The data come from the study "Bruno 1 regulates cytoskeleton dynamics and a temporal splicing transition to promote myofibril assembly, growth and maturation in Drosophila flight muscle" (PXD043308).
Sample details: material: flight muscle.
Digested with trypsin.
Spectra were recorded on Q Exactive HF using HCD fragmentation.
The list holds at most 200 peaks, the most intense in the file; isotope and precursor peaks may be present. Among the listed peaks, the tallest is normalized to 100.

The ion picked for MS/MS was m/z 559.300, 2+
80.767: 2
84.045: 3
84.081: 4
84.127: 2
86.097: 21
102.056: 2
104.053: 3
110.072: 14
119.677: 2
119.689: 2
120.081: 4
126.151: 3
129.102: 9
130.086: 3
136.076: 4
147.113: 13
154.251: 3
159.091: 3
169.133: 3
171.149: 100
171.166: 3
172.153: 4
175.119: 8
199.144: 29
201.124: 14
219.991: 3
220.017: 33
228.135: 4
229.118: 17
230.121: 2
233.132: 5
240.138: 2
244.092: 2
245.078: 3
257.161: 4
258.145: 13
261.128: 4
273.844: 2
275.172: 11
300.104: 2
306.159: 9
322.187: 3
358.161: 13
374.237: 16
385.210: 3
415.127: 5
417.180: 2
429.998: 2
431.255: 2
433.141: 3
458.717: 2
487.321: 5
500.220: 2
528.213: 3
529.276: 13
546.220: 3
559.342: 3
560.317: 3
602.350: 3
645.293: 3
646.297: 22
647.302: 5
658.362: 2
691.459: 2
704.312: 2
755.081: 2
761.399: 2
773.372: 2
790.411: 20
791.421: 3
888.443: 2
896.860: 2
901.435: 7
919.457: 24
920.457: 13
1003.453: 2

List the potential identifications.
VVEGMDIVQK
Probability: 99%
Alternatives: nothing close

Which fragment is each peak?
84.045  imm. E-H2O
84.081  imm. K-NH3
86.097  imm. L/I
102.056  imm. E
104.053  imm. M
129.102  y1-H2O
130.086  y1-NH3
147.113  y1
171.149  a2
172.153  a2 iso1
199.144  b2
201.124  int. VE-CO
228.135  int. VQ
229.118  int. VE
230.121  int. VE iso1
257.161  y2-H2O
258.145  y2-NH3
275.172  y2
374.237  y3
385.210  b4
417.180  int. VEGM
433.141  int. EGMD
487.321  y4
602.350  y5
790.411  y7
791.421  y7 iso1
901.435  y8-H2O
919.457  y8
920.457  y8 iso1

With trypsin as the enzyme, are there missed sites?
None present.

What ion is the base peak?
The ion observed at m/z 171.149 is a2. It represents the first 2 residues (VV), charge 1+, minus CO.

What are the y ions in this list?
y1, y2, y3, y4, y5, y7 and y8.